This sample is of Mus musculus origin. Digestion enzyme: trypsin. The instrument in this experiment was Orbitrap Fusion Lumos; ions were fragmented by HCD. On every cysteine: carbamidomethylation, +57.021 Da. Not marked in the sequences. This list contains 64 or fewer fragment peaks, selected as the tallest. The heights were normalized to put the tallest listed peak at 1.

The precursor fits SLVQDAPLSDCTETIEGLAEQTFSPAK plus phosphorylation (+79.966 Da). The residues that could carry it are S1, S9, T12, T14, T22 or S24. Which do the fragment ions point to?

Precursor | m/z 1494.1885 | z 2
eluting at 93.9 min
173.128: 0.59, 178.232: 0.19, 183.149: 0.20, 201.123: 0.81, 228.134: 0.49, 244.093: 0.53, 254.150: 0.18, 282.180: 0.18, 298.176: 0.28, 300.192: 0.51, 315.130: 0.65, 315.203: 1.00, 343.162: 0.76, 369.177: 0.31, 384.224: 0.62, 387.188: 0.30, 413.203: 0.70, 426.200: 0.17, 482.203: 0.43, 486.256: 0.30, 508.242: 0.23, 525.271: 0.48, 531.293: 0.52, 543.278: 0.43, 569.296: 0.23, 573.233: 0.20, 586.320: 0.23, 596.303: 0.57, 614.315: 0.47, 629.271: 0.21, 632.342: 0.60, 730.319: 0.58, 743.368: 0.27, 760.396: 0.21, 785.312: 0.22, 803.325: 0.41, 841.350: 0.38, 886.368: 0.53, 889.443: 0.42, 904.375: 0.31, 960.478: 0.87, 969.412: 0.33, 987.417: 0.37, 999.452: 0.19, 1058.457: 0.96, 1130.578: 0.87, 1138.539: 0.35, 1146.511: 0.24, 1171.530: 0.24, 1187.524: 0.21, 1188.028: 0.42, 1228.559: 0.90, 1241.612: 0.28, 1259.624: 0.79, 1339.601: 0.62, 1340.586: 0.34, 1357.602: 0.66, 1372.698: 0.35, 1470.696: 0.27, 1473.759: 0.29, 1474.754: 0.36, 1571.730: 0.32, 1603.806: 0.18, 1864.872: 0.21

What is seen for y4 at 482.203 and y5 at 629.271 fits S24 and does not fit T22. The evidence from y9 at 1058.457, y11 at 1228.559 and y12 at 1357.602 fits S24 and not T14. Supporting ion data: y9 at 1058.457, y11 at 1228.559 and y12 at 1357.602. Fit: S24, not T12. The site of modification is S24; the peptide is SLVQDAPLSDCTETIEGLAEQTFS[Phospho]PAK.

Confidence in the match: almost certain
Annotated peaks:
315.203: y3
1058.457: y9
1228.559: y11
960.478: y9-H3PO4
1130.578: y11-H3PO4
201.123: b2
1259.624: y12-H3PO4
343.162: internal VQD
413.203: internal PLSD
1357.602: y12
315.130: internal QDA
384.224: y4-H3PO4
1339.601: y12-H2O
632.342: y6-H3PO4
173.128: a2
730.319: y6
596.303: b6-H2O
244.093: internal QD
531.293: y5-H3PO4
300.192: b3
228.134: internal VQ
525.271: b5-H2O
614.315: b6
543.278: b5
482.203: y4
1188.028: y21^2 M+1
889.443: y8-H3PO4
841.350: y7-NH3
987.417: y8
1474.754: y14-H3PO4 M+1
1138.539: y21-H3PO4^2
1372.698: y13-H3PO4
1340.586: y12-NH3
969.412: y8-H2O
1571.730: y14
1473.759: y14-H3PO4
298.176: y3-NH3
1470.696: y13
1171.530: y10
586.320: a6
629.271: y5
760.396: y7-H3PO4
1187.524: y21^2
573.233: internal PLSDC
282.180: b3-H2O